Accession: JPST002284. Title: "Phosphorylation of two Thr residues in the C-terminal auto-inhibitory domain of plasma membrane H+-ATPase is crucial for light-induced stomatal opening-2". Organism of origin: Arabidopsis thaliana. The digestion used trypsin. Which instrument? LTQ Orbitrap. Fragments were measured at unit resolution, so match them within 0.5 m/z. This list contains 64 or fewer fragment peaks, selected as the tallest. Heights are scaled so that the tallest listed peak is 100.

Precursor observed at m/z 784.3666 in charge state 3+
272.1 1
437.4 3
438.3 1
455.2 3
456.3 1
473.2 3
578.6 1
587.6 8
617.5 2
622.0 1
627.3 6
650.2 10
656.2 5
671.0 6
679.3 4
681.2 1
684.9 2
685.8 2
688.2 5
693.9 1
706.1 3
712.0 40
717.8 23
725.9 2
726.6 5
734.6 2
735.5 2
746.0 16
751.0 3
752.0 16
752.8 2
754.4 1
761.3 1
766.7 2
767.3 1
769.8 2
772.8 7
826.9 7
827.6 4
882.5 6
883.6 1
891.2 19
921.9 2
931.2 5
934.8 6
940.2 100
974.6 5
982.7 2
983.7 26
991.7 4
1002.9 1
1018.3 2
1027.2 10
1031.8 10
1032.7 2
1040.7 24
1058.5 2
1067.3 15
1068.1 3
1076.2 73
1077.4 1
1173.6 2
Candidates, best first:
- TVANSPEALQSPHSSES[+79.9663]AFALK (weak)
- TVANSPEALQSPHSS[+79.9663]ESAFALK (very weak)
- TVANSPEALQSPHS[+79.9663]SESAFALK (very weak)
Identified fragments, assuming the first: y12++ (671.0) | y15++ (826.9) | y17++ (940.2) | y18++ (983.7) | y18+++ (656.2) | y19++ (1040.7) | y20++ (1076.2) | y20+++ (717.8) | b5 (473.2) | y13-H3PO4++ (685.8) | y13-H2O++ (725.9) | y16-H2O++ (882.5) | y18-H3PO4++ (934.8) | y18-H2O++ (974.6) | y18-H2O+++ (650.2) | y19-H3PO4++ (991.7) | y20-H3PO4++ (1027.2) | y20-H2O+++ (712.0) | b5-H2O (455.2) | y17-H3PO4++ or y16++ (891.2) | y19-H2O++ or y19-NH3++ (1031.8) | y20-H2O++ or y20-NH3++ (1067.3) | precursor-H3PO4+++ (752.0)